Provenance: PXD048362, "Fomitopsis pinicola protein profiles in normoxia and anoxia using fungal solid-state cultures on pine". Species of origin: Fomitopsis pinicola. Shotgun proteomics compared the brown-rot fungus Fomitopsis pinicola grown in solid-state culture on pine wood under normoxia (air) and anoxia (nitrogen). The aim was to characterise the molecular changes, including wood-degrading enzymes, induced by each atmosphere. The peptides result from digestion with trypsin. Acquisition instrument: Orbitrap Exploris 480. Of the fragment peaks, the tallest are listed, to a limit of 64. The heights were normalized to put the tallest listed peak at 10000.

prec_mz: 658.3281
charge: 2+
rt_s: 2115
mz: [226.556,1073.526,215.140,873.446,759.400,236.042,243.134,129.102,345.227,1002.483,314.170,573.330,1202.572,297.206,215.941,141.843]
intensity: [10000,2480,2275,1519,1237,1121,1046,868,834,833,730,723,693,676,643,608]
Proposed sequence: IEAENGELDVAR
Probability correct: 99%
Alternatives: none close
Chemical formula: C54H90N16O22 | Mass error: +0.1 ppm | Explained intensity: 47% | Cleavages seen: 7 of 11 | Protein match: PRP1 splicing factor N-terminal domain-containing protein (FOMPIDRAFT_1155763, S8EQ28) | Neutral mass: 1314.642 Da | Residues the ladder does not order: G6-E7, L8-D9, V10-R12
Ions assigned:
  345.227 y3+
  573.330 y5+
  759.400 y7+
  873.446 y8+
  1002.483 y9+
  1073.526 y10+
  1202.572 y11+
  243.134 b2+
  314.170 b3+
  215.140 a2+